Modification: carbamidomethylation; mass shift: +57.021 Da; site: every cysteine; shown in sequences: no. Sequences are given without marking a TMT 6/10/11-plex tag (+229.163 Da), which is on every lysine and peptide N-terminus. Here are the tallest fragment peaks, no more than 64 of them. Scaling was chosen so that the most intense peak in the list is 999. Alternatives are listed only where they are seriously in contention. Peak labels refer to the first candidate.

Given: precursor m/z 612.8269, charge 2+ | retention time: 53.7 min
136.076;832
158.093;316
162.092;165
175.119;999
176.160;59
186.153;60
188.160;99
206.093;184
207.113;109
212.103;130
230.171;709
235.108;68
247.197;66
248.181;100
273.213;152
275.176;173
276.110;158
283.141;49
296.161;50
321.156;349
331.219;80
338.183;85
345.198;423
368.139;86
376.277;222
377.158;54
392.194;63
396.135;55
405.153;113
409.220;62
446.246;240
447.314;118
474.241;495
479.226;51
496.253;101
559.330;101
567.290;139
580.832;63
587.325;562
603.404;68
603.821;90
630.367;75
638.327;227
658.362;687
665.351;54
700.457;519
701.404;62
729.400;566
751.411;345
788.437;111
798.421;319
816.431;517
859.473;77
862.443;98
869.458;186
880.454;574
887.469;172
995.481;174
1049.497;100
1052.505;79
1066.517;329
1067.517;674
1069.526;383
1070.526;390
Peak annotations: [(175.119, "y1 +R"), (338.183, "y2 +Y"), (409.220, "y3 +A"), (496.253, "y4 +S"), (567.290, "y5 +A"), (638.327, "y6 +A"), (751.411, "y7 +L"), (880.454, "y8 +E"), (345.198, "b1 +D"), (474.241, "b2 +E"), (587.325, "b3 +L"), (658.362, "b4 +A"), (729.400, "b5 +A"), (816.431, "b6 +S"), (887.469, "b7 +A"), (158.093, "y1-NH3"), (321.156, "y2-NH3"), (392.194, "y3-NH3"), (479.226, "y4-NH3"), (862.443, "y8-H2O"), (798.421, "b6-H2O"), (869.458, "b7-H2O"), (446.246, "a2"), (559.330, "a3"), (630.367, "a4"), (701.404, "a5"), (788.437, "a6"), (859.473, "a7"), (603.821, "p-H2O^2"), (207.113, "internal AY-CO"), (235.108, "internal AY"), (136.076, "Imm-Y"), (230.171, "cleaved tag")]
Plausible peptides: {"DELAASAYR": "99%"}
Modifications: only the fixed ones
Formula: C50[13C]4H86N13[15N]O18
Theoretical neutral mass: 1223.6349 Da
Precursor error: +3.5 ppm
Cleavages seen: 8 of 8
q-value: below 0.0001
Protein: Advillin (Avil, O88398)
Measured neutral mass: 1223.639 Da
Residues the ladder does not order: none

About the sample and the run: Derived from Mus musculus. Experimental condition: material: spinal cord, Triton X-100 insoluble fraction; extract: 0.5% Triton X-100 insoluble fraction. Proteolytic enzyme: trypsin. The instrument in this experiment was Orbitrap Fusion Lumos.